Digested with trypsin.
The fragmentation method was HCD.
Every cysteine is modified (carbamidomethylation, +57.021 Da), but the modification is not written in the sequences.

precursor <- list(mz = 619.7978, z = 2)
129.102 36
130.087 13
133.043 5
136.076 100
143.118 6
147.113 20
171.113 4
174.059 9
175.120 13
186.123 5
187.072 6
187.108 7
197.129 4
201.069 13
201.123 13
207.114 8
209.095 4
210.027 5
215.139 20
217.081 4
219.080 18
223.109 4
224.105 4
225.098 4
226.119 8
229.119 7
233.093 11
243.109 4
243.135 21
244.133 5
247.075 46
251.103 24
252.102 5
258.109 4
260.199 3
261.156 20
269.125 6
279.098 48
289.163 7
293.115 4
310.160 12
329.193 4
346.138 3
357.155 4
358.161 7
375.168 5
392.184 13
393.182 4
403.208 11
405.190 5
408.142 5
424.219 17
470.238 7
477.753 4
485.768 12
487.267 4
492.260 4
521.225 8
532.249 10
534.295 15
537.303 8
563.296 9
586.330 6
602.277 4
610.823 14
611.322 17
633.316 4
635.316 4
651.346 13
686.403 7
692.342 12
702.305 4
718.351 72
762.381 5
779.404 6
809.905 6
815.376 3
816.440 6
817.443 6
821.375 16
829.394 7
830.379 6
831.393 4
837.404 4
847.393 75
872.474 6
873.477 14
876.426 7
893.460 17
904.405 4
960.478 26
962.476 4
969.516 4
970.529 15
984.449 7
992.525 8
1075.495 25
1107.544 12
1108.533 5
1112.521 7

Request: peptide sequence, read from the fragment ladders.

The neutral mass calculated from the precursor m/z 619.7978 and charge 2+ is 1237.581 Da.

y ions read from the C-terminal end; the starting point is water plus a proton (19.018):
y1 147.113: +128.095 = K
y2 261.156: +114.043 = N
y3 424.219: +163.063 = Y
y4 537.303: +113.084 = L/I
y5 651.346: +114.043 = N
y6 779.404: +128.058 = Q
y8 992.525: +213.121 = a gap, perhaps G + R, or N + V
y9 1107.544: +115.019 = D
Final y -> MH+: 131.04 = M

The b ladder begins at 1.007 (a proton) and is read from the N-terminus:
b2 247.075: +246.068 = a gap, perhaps D + M
b(n) 815.376: +568.301 = a stretch that the mass alone does not identify
Gap from the last b ion to MH+ - H2O: 405.20 = a stretch that the mass alone does not identify

Partial sequence: MD[213.121]QNLYNK. Mass does not tell L from I, so L stands for either.

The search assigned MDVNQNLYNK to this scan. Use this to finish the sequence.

The gap of 213.121 is VN, calculated 213.111.
Calculated mass 1237.576 Da; observed 1237.581 Da.

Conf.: very strong
Assigned peaks:
129.102,y1-H2O
130.087,y1-NH3
136.076,immonium Y
147.113,y1
219.080,a2
244.133,y2-NH3
247.075,b2
261.156,y2
424.219,y3
470.238,int. NQNL
537.303,y4
651.346,y5
762.381,y6-NH3
779.404,y6
815.376,b7
876.426,y7-NH3
992.525,y8
1107.544,y9